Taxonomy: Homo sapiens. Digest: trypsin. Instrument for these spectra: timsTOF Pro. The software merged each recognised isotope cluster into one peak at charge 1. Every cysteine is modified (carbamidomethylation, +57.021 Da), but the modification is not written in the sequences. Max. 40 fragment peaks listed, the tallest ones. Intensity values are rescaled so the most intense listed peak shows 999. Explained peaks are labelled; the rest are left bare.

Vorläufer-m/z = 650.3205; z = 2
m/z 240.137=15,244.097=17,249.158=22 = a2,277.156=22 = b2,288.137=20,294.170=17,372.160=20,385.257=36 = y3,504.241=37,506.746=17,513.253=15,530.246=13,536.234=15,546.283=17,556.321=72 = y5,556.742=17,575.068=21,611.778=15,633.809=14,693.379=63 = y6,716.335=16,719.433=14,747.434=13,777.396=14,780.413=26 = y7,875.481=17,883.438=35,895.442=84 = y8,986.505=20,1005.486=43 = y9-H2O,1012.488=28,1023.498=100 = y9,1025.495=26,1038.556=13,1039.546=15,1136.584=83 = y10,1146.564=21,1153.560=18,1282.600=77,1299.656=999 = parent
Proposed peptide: YLQDSHGNPLR, probable
Modifications: none; Precursor error: -7.9 ppm; Share of listed intensity explained: 72%; Bonds covered: 7 of 10; Taxon: Homo sapiens; Precursor neutral mass: 1298.626 Da; Order taken from the database: G7-N8, P9-R11